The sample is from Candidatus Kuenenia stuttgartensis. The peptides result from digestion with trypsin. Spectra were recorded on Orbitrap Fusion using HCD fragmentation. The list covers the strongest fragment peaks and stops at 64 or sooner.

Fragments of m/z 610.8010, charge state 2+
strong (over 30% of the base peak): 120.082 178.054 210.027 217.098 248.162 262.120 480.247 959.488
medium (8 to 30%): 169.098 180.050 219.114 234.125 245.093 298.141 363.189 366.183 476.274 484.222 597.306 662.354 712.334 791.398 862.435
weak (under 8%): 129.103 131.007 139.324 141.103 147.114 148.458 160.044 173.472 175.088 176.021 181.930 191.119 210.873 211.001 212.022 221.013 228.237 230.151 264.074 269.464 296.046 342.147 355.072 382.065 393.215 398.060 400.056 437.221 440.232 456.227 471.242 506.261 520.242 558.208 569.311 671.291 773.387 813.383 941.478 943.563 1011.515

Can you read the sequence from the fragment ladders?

Since the precursor at m/z 610.8010 has charge 2+, its neutral mass is 1219.587 Da.

y-ion series, C-terminus onward, starting at 19.018 (water plus a proton):
y1 147.114: +128.096 = K
y2 248.162: +101.048 = T
y3 363.189: +115.027 = D
y4 476.274: +113.085 = L/I
y5 662.354: +186.080 = W
y6 791.398: +129.044 = E
y7 862.435: +71.037 = A
y8 959.488: +97.053 = P
Difference between MH+ and the last y ion: 261.11 = possibly F + N (order not shown)

From these steps alone: [261.11]PAEWLDTK. Leu and Ile weigh the same, so both are written L.

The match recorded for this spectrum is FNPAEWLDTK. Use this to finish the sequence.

Gap 261.11 -> FN (261.111)
The peptide's calculated mass is 1219.587 Da.

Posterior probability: 99%
Annotated peaks:
imm F	120.082
y1-H2O	129.103
internal PA-CO	141.103
y1	147.114
internal PA	169.098
y2-H2O	230.151
a2	234.125
b2-NH3	245.093
y2	248.162
b2	262.120
internal PAE	298.141
b3-NH3	342.147
y3	363.189
y8-H2O^2	471.242
y4	476.274
y8^2	480.247
internal PAEW	484.222
internal PAEWL	597.306
y5	662.354
internal PAEWLD	712.334
y6-H2O	773.387
y6	791.398
y7	862.435
y8-H2O	941.478
y8	959.488